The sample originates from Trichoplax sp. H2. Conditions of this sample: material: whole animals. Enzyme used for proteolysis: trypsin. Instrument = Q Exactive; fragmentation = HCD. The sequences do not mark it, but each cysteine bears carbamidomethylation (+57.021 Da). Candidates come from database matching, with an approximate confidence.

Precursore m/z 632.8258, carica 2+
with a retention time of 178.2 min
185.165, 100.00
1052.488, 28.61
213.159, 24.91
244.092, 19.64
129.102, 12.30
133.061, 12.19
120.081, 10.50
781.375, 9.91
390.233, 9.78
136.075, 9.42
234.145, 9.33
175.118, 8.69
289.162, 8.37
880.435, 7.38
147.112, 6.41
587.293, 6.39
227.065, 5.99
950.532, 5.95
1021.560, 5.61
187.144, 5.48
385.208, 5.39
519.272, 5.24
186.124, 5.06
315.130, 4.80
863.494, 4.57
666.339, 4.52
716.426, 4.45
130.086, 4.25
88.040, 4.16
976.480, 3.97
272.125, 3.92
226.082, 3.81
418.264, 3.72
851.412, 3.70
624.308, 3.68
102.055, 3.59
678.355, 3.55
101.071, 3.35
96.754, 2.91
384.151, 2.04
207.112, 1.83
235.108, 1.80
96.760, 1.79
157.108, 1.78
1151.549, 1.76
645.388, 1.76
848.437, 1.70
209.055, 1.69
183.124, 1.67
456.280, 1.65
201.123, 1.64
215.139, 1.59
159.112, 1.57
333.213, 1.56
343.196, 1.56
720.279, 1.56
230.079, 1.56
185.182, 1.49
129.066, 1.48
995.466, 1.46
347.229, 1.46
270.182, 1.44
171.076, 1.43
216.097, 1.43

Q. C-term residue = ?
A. K, that is, lysine.

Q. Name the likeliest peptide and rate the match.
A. LVGDVDFEGVSK (confident)

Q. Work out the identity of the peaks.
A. [(185.165, "a2"), (1052.488, "y10"), (213.159, "b2"), (129.102, "y1-H2O"), (120.081, "F immonium"), (781.375, "y7"), (390.233, "y4"), (234.145, "y2"), (880.435, "y8"), (147.112, "y1"), (385.208, "b4"), (519.272, "y5"), (666.339, "y6"), (130.086, "y1-NH3"), (88.040, "D immonium"), (272.125, "internal VGD"), (624.308, "p-NH3++"), (102.055, "E immonium"), (1151.549, "y11"), (333.213, "y3"), (995.466, "y9"), (270.182, "b3")]

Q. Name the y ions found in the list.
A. y1, y2, y3, y4, y5, y6, y7, y8, y9, y10 and y11.

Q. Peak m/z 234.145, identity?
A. Peak at m/z 234.145, assigned y2: the last 2 residues (SK), charge 1+.